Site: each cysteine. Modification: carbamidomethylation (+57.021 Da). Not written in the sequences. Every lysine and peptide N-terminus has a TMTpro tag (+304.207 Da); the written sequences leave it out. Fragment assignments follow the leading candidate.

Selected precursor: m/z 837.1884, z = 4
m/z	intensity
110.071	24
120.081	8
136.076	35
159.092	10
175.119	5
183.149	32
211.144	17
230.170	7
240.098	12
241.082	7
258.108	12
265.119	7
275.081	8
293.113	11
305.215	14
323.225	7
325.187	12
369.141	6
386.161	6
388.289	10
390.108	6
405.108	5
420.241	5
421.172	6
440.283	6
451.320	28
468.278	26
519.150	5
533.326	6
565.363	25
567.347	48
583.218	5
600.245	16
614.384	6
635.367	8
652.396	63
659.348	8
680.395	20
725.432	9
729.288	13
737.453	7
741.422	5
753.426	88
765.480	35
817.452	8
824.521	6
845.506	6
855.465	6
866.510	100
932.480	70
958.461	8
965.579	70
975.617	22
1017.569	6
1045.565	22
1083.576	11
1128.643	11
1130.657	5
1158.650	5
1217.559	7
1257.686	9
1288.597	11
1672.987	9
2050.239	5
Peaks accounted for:
y1 +K	451.32
y2 +N	565.36
y3 +S	652.40
y4 +L	765.48
y6 +PI	975.62
b1 +Y	468.28
b2 +V	567.35
b3 +W	753.43
b4 +L	866.51
b5 +V	965.58
b6 +Y	1128.64
b7 +E	1257.69
y3-NH3	635.37
a1	440.28
a3	725.43
internal PL-CO	183.15
internal PL	211.14
internal EQ-H2O	240.10
internal EQ	258.11
internal YE-CO	265.12
internal NC	275.08
internal YE	293.11
internal PLN	325.19
internal NCD	390.11
internal CDE	405.11
internal YEQ	421.17
internal NCDE	519.15
internal PLNCD	600.25
internal PLNCDE	729.29
imm Y	136.08
imm W	159.09
intact tag	305.22
Proposed peptide: YVWLVYEQEQPLNCDEPILSNK
Estimated confidence: 99%
PTMs: only the fixed ones | Calculated mass: 3344.7248 Da | Error: -0.1 ppm | Backbone bonds with an ion: 12 of 21 | Species: Rattus norvegicus | Measured neutral mass: 3344.724 Da | Order not fixed by the main ion series: Q8-E16, P17-I18

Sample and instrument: The material is from Rattus norvegicus. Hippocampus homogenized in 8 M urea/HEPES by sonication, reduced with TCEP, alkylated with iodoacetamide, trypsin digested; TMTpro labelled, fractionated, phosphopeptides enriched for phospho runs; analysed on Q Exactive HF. The sample: material: hippocampus; time: young adult (8 weeks old at start); tmt mix: ethanol gavage and water gavage rats; fraction: 7. Proteolysis was carried out with trypsin. Acquisition instrument: Q Exactive HF.